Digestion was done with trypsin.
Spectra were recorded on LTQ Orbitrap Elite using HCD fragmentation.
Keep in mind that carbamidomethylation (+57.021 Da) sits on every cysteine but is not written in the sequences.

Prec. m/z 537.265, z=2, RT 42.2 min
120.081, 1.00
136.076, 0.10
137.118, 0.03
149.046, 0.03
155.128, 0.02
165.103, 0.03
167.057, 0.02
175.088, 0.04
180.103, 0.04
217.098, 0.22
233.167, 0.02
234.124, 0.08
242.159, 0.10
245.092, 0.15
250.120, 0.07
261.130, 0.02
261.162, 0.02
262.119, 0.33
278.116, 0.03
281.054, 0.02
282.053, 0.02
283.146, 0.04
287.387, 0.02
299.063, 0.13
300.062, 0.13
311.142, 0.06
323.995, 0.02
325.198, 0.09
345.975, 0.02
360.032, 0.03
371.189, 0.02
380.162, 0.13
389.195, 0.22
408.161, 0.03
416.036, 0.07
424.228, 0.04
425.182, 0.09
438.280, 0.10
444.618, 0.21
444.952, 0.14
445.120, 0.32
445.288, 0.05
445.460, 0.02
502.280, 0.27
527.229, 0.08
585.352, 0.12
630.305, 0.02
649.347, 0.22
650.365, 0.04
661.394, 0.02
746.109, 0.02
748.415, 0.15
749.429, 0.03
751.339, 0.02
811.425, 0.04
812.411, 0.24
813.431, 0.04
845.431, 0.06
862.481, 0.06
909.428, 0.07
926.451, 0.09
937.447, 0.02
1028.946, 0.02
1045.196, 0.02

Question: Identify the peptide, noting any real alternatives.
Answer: FNYFIM(+15.99)SK(+8.01) (99%)

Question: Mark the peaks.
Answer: 120.081 is imm F, 136.076 is imm Y, 137.118 is y1-18, 155.128 is y1, 233.167 is int FI-28, 234.124 is a2, 242.159 is y2, 245.092 is b2-17, 250.120 is int NY-28, 261.162 is int FI, 262.119 is b2, 278.116 is int NY, 283.146 is int YF-28, 311.142 is int YF, 325.198 is y3-64, 389.195 is y3, 425.182 is b3, 438.280 is y4-64, 502.280 is y4, 585.352 is y5-64, 649.347 is y5, 748.415 is y6-64, 812.411 is y6, 909.428 is y7-17, 926.451 is y7

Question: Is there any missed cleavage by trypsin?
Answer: None present.

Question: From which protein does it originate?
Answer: Phosphoribosylaminoimidazole-succinocarboxamide synthase (purC, P0A7D9), residues 53 to 60.

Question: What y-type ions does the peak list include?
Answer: y1, y2, y3, y4, y5, y6 and y7.

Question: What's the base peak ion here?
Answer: Peak m/z 120.081 -> imm F: the immonium ion of phenylalanine.